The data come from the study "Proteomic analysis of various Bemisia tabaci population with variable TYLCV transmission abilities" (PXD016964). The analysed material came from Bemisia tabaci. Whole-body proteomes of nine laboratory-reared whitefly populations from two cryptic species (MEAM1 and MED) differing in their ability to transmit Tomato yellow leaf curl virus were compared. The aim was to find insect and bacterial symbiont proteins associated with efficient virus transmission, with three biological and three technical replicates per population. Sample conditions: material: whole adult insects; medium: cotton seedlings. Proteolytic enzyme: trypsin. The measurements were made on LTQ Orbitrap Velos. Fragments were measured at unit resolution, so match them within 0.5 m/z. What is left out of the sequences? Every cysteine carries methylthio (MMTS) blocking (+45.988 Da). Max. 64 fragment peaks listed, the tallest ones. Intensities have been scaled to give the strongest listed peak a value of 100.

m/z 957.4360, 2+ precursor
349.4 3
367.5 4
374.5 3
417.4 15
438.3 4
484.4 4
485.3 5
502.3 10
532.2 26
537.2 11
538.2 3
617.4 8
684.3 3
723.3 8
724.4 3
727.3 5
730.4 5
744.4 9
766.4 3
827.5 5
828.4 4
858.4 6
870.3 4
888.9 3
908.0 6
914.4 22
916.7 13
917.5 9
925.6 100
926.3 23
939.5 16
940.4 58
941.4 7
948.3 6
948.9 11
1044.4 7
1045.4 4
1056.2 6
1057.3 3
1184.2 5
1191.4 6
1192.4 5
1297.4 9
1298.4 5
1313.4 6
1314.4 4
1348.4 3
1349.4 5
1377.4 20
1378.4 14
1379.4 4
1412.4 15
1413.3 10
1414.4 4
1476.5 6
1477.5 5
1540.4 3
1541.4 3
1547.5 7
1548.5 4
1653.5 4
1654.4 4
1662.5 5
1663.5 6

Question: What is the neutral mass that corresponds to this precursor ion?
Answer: Taking the proton mass 1.00728 off the m/z and then multiplying by 2 gives 1912.857 Da.

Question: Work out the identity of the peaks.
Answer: y4+ at 502.3, y5+ at 617.4, y6+ at 730.4, y7+ at 858.4, y9+ at 1044.4, y10+ at 1191.4, y12+ at 1377.4, y13+ at 1476.5, y14+ at 1547.5, y15+ at 1662.5, y16++ at 888.9, b5+ at 537.2, b7+ at 723.3, b8+ at 870.3, b10+ at 1056.2, b11+ at 1184.2, b12+ at 1297.4, b13+ at 1412.4, b14+ at 1540.4, b15+ at 1653.5, precursor-H2O++ at 948.3, b5+ 13C at 538.2, b7+ 13C at 724.4, y9+ 13C at 1045.4, b10+ 13C at 1057.3, y10+ 13C at 1192.4, b12+ 13C at 1298.4, y12+ 13C at 1378.4, b13+ 13C at 1413.3, y13+ 13C at 1477.5, b14+ 13C at 1541.4, y14+ 13C at 1548.5, b15+ 13C at 1654.4

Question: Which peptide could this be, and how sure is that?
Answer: HNDAVGEM(+15.99)GEQIDQLNK (99%)